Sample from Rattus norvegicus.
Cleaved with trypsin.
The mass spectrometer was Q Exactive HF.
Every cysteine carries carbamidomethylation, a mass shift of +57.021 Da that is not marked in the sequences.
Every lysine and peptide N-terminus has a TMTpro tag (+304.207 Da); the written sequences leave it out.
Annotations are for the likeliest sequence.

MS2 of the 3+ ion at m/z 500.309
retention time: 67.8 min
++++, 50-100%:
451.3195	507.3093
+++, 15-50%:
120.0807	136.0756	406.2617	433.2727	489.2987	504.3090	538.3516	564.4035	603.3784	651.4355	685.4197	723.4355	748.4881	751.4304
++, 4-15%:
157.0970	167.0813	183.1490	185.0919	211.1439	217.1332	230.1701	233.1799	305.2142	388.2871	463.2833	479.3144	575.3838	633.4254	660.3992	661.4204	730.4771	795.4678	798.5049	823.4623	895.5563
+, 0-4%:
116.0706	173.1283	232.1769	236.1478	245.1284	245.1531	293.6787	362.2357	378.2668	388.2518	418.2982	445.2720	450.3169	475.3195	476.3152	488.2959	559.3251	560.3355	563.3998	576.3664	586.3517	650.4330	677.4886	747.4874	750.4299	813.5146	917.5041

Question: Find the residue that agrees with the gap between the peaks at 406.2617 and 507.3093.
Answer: The separation is 101.0476, consistent with threonine (T) at residue mass 101.0477.

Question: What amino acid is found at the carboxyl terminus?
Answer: K (lysine).

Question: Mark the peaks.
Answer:
ion	m/z
y1+ +K	451.3195
y2+ +L	564.4035
y3+ +S	651.4355
y4+ +P	748.4881
y5+ +F	895.5563
b1+ +T	406.2617
b2+ +T	507.3093
b4+ +PF	751.4304
y3-H2O+	633.4254
y4-H2O+	730.4771
y6-NH3++	488.2959
b2-H2O+	489.2987
b3-H2O+	586.3517
b6-H2O+	917.5041
a1+	378.2668
a2+	479.3144
a3+	576.3664
a4+	723.4355
internal PS-CO	157.0970
internal PS-H2O	167.0813
internal PS	185.0919
internal PF-CO	217.1332
internal PF	245.1284
imm F	120.0807
tag ion	305.2142

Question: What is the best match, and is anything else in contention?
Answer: TTPFPSLK
Match probability: 0.99
Likely co-fragmented peptide: IGQGYLIK/3 at m/z 500.65, with b2+ 475.3195, b3+ 603.3784, b4+ 660.3992, y3+ 677.4886, b5+ 823.4623